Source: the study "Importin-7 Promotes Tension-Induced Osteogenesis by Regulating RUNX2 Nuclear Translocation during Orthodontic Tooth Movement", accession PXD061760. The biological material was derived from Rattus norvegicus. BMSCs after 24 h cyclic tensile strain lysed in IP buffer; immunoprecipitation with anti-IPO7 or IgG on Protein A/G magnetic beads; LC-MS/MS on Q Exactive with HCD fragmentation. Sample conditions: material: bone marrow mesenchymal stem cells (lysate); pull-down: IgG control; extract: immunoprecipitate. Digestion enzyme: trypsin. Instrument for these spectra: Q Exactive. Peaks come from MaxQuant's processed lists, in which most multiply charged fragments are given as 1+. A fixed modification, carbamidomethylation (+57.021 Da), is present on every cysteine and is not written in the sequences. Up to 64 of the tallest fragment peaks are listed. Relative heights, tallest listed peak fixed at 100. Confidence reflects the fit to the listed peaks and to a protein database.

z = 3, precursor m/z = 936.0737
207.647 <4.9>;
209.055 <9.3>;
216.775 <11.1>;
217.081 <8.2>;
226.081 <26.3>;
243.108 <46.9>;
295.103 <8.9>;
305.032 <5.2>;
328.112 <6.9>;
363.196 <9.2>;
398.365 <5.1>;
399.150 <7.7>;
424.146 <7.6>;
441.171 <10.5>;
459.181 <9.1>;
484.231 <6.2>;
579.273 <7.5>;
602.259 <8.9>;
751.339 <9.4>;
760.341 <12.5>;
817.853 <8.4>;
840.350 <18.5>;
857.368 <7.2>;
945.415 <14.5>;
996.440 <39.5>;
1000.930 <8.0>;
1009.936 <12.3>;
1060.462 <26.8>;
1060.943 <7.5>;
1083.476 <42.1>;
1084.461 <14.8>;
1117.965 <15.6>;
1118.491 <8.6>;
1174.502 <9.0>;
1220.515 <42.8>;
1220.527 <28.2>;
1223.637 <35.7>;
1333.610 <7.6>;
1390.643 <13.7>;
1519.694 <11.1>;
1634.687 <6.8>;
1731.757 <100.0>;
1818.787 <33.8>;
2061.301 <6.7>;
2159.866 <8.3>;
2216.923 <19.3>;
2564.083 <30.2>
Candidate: NQSELDTEASPDEGIHSGVCTSETSR
Confidence in the match: very strong, 99%
Molecular formula: C110H176N34O50S
Monoisotopic mass: 2805.1995 Da
Error: -0.1 ppm
Matched intensity: 76%
Protein: Dystonin (Dst, A0A8I5ZQD4)
Measured neutral mass: 2805.199 Da
Marked peaks:
217.08 → int(SE)
226.08 → b2-NH3+
243.11 → b2+
363.20 → y3+
399.15 → int(PDEG)
441.17 → b4-H2O+
459.18 → b4+
579.27 → y5+
602.26 → y11-NH3++
751.34 → y14-H2O++
760.34 → y14++
817.85 → y15++
840.35 → y7+
857.37 → y16-H2O++
945.42 → y18++
996.44 → y9+
1000.93 → y19-H2O++
1009.94 → y19++
1060.46 → y20++
1083.48 → y10+
1117.97 → y21++
1174.50 → y22++
1220.53 → y11+
1333.61 → y12+
1390.64 → y13+
1519.69 → y14+
1634.69 → y15+
1731.76 → y16+
1818.79 → y17+
2216.92 → y21-H2O+
2564.08 → y24+